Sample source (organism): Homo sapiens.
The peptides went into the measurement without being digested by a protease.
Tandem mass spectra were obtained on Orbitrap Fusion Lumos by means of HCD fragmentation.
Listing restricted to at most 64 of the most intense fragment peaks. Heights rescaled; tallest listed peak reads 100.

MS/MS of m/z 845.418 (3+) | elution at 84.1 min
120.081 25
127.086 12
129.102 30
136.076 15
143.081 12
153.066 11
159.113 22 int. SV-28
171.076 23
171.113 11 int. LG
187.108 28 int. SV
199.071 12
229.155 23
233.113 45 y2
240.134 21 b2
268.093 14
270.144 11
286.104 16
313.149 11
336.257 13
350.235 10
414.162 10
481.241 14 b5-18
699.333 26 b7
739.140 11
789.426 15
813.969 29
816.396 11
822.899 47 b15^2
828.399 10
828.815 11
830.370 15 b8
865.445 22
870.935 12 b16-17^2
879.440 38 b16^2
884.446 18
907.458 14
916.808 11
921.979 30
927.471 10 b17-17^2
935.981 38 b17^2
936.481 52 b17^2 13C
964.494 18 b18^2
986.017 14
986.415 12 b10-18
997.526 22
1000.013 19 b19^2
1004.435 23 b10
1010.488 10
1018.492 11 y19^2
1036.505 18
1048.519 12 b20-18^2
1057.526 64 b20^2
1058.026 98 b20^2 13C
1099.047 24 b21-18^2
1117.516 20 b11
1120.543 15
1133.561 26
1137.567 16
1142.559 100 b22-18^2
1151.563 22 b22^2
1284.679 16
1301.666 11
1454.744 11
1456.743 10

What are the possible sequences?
{"(-17.03)-QKTGTAEMSSILEERILGADTSVD": "almost certain"}

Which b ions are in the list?
b2, b7, b8, b10, b11, b15, b16, b17, b18, b19, b20 and b22.